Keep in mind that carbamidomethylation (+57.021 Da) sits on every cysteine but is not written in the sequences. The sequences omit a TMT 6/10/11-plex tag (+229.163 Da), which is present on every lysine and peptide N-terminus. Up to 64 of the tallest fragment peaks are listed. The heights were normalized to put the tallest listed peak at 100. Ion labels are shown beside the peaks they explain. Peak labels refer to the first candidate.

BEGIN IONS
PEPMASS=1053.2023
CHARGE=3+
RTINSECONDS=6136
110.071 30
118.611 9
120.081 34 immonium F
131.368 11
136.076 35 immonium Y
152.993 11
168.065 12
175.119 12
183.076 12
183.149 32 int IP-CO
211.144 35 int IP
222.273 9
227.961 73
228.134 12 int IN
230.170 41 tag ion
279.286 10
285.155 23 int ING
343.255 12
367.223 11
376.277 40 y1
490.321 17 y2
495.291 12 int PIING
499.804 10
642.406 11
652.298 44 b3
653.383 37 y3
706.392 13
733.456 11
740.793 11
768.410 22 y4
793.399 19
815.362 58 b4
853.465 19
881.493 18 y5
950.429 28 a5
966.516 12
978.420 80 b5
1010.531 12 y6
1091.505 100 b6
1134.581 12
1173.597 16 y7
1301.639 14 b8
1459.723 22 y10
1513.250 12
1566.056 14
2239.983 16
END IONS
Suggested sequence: CFDYYIPIINGLSAQYELDYNK (very high, 99%)
Calculated monoisotopic mass: 3156.5884 Da
Mass error: -1.0 ppm
Cleavages seen: 13 of 21
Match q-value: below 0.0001
Organism: Drosophila melanogaster
Precursor neutral mass: 3156.585 Da

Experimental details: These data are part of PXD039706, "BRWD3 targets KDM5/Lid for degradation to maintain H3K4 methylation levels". The sample analysed here came from Drosophila melanogaster. Sample details: material: embryos; time: 18-24 h after egg laying; extract: anti-HA immunoprecipitation; mixed conditions: BRWD3-HA IP and Oregon-R control IP, 3 replicates each. Proteins were proteolysed with trypsin. Precursors were fragmented using HCD; instrument: Orbitrap Fusion.